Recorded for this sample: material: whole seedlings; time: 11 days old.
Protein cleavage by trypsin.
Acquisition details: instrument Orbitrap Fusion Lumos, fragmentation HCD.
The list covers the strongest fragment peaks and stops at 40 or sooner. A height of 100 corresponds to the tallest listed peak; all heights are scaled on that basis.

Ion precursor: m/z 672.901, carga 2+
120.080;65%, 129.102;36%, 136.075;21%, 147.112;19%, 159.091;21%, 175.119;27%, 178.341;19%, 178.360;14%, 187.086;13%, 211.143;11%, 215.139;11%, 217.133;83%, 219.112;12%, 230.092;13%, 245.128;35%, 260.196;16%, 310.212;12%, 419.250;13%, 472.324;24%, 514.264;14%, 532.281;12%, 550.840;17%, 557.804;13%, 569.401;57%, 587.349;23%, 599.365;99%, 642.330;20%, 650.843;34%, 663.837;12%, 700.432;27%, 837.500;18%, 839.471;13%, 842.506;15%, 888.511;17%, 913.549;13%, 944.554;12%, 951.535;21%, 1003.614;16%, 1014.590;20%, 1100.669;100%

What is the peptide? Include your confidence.
FPPSFTVPLVLK (high)

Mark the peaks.
120.080 (Imm-F), 129.102 (y1-H2O), 147.112 (y1), 211.143 (internal-PL), 217.133 (a2), 245.128 (b2), 260.196 (y2), 310.212 (internal-VPL), 550.840 (y10²⁺), 569.401 (y5), 599.365 (y11²⁺), 1003.614 (y9), 1100.669 (y10)

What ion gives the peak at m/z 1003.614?
The peak at m/z 1003.614 belongs to y9, i.e. the last 9 residues (SFTVPLVLK), charge 1+.

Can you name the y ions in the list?
y1, y2, y5, y9, y10 and y11.

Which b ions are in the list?
b2.

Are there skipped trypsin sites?
Zero missed sites.